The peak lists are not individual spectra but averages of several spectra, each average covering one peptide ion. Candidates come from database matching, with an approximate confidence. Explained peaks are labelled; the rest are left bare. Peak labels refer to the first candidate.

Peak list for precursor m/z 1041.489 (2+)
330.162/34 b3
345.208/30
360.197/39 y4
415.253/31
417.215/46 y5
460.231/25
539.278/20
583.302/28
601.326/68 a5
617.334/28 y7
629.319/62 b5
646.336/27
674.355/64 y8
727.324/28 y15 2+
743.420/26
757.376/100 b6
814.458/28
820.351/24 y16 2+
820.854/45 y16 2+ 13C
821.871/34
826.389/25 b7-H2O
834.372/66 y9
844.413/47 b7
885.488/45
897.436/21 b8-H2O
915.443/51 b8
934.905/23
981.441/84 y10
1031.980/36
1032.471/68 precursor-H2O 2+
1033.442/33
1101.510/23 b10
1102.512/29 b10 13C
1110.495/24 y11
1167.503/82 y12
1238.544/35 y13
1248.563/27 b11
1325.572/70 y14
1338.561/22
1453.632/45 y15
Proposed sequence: LTDLWQSAGEFC(+57.02)GSLGGAGR [secure]
Mods: carbamidomethylation on C12; Elemental formula: C89H136N26O30S; Calculated mass: 2080.9636 Da; Order taken from the database: L1-D3, S14-L15, G17-R20

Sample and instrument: organism=Zea mays. Fragmentation: CID.